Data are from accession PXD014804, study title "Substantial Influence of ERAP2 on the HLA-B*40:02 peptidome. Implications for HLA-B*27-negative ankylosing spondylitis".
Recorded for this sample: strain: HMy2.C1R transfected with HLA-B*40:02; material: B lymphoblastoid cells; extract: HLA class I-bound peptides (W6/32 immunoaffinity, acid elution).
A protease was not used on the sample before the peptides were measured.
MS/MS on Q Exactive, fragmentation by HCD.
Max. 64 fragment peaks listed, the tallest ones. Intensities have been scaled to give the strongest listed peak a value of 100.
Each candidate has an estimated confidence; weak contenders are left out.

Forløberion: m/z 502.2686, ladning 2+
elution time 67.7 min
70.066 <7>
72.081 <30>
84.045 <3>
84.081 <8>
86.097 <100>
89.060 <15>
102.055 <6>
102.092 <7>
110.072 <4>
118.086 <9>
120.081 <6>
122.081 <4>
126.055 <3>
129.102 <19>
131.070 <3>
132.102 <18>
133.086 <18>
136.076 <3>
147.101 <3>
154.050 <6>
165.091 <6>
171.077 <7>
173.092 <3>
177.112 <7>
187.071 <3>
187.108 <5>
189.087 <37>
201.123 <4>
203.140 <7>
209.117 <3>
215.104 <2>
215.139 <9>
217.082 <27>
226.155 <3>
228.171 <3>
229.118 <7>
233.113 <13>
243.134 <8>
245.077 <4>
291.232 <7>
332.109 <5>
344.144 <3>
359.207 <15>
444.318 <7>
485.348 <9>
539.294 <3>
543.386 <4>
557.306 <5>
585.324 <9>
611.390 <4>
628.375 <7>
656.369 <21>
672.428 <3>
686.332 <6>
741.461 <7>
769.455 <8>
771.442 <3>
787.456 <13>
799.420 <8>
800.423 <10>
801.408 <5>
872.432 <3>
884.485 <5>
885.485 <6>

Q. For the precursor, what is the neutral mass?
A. 1002.523 Da, i.e. (m/z − 1.00728) × 2.

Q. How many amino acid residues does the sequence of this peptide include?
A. 9 residues.

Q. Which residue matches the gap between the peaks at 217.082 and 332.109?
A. The gap amounts to 115.027; the matching residue is aspartate (D) at residue mass 115.027.

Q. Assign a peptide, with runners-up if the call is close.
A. SEDEVKLAL
Certainty: 99%

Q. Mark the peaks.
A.
imm. V 72.08
imm. E-H2O 84.05
imm. K-NH3 84.08
imm. L/I 86.10
imm. E 102.06
y1 132.10
a2 189.09
int EV-CO 201.12
y2 203.14
b2 217.08
int VK 228.17
int EV 229.12
int ED 245.08
b3 332.11
int DEV 344.14
y4 444.32
y5 543.39
y6 672.43
y7 787.46
b8 872.43